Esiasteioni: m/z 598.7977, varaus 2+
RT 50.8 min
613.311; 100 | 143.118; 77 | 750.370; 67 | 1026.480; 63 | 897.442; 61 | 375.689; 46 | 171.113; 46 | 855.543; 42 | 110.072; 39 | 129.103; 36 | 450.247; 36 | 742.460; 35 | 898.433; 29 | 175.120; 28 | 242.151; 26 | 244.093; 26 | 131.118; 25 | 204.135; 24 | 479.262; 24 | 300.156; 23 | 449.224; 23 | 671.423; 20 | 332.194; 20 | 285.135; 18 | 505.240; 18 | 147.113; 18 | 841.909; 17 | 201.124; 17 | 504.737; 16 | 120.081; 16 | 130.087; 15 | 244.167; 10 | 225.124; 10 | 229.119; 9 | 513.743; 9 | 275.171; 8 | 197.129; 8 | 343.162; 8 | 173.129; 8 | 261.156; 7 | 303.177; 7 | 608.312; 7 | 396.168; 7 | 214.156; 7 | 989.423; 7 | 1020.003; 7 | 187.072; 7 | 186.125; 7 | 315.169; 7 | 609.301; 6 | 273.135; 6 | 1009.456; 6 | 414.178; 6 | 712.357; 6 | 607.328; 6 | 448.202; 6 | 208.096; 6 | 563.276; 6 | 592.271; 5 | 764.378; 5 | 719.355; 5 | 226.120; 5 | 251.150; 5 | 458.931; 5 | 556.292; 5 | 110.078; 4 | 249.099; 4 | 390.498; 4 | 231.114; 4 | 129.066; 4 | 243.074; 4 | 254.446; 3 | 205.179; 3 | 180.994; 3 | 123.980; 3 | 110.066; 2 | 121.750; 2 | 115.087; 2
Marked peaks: 110.072 imm(H), 120.081 imm(F), 143.118 a2, 171.113 b2, 175.120 y1, 201.124 int. VE-CO, 229.119 int. VE, 285.135 int. FH, 300.156 b3, 303.177 y2, 375.689 y5 2+, 396.168 int. EFH-H2O, 414.178 int. EFH, 448.202 int. FHY, 449.224 y6 2+, 450.247 y3, 504.737 y7-H2O 2+, 505.240 y7-H2O 2+ isotope, 513.743 y7 2+, 563.276 y8 2+, 613.311 y4, 750.370 y5, 897.442 y6, 1009.456 y7-NH3, 1026.480 y7
Plausible peptides:
1. AVEFHYFQR [near certain]
Modified residues: none
Calculated mass: 1195.5774 Da
Share of listed intensity explained: 57%
Bond coverage: 8 of 8
Protein: tRNA:m(4)X modification enzyme TRM13 homolog (TRMT13, Q9NUP7)
Position in protein: 358-366
Measured neutral mass: 1195.581 Da
Order not shown by the fragments: none

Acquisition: In terms of species, the sample is from Homo sapiens. Tandem mass spectra were obtained by HCD.